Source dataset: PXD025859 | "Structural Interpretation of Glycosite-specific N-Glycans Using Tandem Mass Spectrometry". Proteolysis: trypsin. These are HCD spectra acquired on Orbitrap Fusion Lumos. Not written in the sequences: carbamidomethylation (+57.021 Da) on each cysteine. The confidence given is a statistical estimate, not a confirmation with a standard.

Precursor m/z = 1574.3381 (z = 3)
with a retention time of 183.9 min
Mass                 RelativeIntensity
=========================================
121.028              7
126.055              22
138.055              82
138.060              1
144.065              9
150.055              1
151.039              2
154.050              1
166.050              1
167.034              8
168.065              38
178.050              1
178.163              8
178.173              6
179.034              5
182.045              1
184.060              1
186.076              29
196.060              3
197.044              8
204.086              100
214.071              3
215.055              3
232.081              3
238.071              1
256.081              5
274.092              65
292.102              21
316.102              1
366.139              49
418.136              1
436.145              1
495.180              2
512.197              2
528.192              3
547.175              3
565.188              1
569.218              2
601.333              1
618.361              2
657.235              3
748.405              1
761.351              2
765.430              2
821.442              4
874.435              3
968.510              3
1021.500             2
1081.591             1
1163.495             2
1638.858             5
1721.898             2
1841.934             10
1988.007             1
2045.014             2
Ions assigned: [(618.36, "y5"), (765.43, "y6"), (761.35, "b7"), (874.44, "b8"), (1021.50, "b9"), (601.33, "y5-NH3"), (748.41, "y6-NH3"), (138.06, "oxonium HexNAc fragment"), (144.07, "oxonium HexNAc fragment"), (168.07, "oxonium HexNAc-2H2O"), (186.08, "oxonium HexNAc-H2O"), (204.09, "oxonium HexNAc"), (274.09, "oxonium NeuAc-H2O"), (292.10, "oxonium NeuAc"), (366.14, "oxonium HexHexNAc"), (512.20, "oxonium HexHexNAcFuc"), (528.19, "oxonium Hex2HexNAc"), (657.24, "oxonium HexHexNAcNeuAc"), (1638.86, "Y0"), (1841.93, "Y1"), (1988.01, "Y1+Fuc"), (2045.01, "Y2")]
Peptide: MTQESALIFPFLNK with an N-glycan of about 3082 Da, composition not settled - 0.90